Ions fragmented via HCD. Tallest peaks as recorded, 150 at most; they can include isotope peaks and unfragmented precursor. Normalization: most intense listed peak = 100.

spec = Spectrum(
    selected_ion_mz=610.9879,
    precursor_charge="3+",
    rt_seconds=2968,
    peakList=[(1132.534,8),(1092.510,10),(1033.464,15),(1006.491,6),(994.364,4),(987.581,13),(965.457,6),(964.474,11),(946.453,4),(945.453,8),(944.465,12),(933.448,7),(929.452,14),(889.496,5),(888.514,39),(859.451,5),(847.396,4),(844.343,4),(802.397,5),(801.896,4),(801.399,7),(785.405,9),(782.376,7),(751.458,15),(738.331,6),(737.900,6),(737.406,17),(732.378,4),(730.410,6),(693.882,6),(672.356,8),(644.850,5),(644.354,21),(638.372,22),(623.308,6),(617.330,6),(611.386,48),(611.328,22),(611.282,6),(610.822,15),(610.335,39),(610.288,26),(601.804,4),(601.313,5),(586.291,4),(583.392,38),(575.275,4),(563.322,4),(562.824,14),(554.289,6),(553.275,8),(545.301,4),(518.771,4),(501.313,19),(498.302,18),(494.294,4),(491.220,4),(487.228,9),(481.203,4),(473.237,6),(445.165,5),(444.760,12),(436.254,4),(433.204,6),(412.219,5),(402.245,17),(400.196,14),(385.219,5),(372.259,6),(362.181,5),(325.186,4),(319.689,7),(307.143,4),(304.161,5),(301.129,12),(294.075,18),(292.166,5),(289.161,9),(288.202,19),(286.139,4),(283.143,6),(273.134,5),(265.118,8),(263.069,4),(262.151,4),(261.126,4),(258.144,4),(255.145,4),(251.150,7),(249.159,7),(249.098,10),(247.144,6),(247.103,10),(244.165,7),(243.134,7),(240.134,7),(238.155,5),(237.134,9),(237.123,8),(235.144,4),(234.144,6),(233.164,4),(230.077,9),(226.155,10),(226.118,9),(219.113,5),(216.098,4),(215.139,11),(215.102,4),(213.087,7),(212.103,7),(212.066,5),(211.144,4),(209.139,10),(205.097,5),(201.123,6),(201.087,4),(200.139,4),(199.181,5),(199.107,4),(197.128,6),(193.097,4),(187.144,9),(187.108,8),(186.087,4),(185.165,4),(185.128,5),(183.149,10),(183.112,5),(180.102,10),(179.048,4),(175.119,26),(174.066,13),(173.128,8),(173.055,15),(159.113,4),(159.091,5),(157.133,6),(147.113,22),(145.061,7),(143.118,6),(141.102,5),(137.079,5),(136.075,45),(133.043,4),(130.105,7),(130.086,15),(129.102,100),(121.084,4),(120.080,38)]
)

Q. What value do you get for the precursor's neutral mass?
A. 1829.942 Da, which is the difference m/z − 1.00728 multiplied by 3.

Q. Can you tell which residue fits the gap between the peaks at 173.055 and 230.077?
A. The step is 57.022; glycine (G) has residue mass 57.021 and matches it.

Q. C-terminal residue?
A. Arginine, i.e. R.

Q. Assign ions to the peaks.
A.
- 136.075: imm(Y)
- 137.079: imm(Y) iso1
- 145.061: a2+
- 173.055: b2+
- 175.119: y1+
- 212.066: b3-H2O+
- 230.077: b3+
- 289.161: y3+
- 319.689: y6++
- 385.219: y4-NH3+
- 400.196: VYH internal
- 402.245: y4+
- 444.760: y8++
- 445.165: b5+
- 487.228: SVYH internal
- 494.294: y9++
- 501.313: y5+
- 562.824: y10++
- 563.322: y10++ iso1
- 638.372: y6+
- 644.354: y11++
- 644.850: y11++ iso1
- 737.406: y13++
- 751.458: y7+
- 888.514: y8+
- 987.581: y9+

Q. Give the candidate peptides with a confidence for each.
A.
#1 DGGQSVYHVHLHVLGGR, probability 0.99

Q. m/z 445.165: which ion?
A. You are looking at b5+ at m/z 445.165, which corresponds to the first 5 residues (DGGQS), charge 1+.

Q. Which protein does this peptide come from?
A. Adenosine 5'-monophosphoramidase HINT1 (HINT1, P49773), residues 103 to 119.

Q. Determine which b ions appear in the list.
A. b2, b3 and b5.

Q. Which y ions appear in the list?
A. y1, y3, y4, y5, y6, y7, y8, y9, y10, y11 and y13.